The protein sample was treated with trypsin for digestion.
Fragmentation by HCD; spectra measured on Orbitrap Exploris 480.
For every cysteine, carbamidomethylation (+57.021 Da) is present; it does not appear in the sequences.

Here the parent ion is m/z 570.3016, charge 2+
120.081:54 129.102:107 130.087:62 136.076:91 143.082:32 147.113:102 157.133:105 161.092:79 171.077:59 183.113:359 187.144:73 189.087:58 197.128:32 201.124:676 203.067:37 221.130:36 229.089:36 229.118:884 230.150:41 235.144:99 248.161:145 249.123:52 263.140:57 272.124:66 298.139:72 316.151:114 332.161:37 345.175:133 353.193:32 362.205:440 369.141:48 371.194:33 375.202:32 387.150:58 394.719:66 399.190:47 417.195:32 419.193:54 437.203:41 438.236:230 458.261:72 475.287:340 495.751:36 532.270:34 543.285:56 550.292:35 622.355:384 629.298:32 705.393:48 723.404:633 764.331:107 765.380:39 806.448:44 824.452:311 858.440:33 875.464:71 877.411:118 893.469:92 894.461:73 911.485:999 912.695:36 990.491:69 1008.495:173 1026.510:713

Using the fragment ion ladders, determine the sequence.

Neutral mass 1138.589 Da (precursor m/z 570.3016, 2+).

We read the y series from the C-terminus, starting from water plus a proton (19.018):
y1 147.113: +128.095 = K
y2 248.161: +101.048 = T
y3 362.205: +114.044 = N
y4 475.287: +113.082 = L/I
y5 622.355: +147.068 = F
y6 723.404: +101.049 = T
y7 824.452: +101.048 = T
y8 911.485: +87.033 = S
y9 1026.510: +115.025 = D
The whole peptide (MH+) lies 113.09 above the last y ion, matching L/I

The b series goes from the N-terminus, and its starting value is a proton (1.007):
b2 229.118: +228.111 = a gap that fits D + L/I, or E + V, or M + P (order open)
b3 316.151: +87.033 = S
b4 417.195: +101.044 = T

The peptide that matches is LDSTTFLNTK, with a calculated mass of 1138.587 Da. The ladders do not distinguish L from I.

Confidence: 0.99
Fragment annotation:
120.081	F immonium
129.102	y1-H2O
130.087	y1-NH3
147.113	y1
161.092	int(ST-CO)
171.077	int(ST-H2O)
189.087	int(ST)
201.124	a2
203.067	int(DS)
221.130	int(TF-CO)
229.118	b2
230.150	y2-H2O
248.161	y2
249.123	int(TF)
298.139	b3-H2O
316.151	b3
345.175	y3-NH3
362.205	y3
375.202	int(FLN)
399.190	b4-H2O
417.195	b4
437.203	int(STTF)
458.261	y4-NH3
475.287	y4
622.355	y5
705.393	y6-H2O
723.404	y6
806.448	y7-H2O
824.452	y7
893.469	y8-H2O
894.461	y8-NH3
911.485	y8
1008.495	y9-H2O
1026.510	y9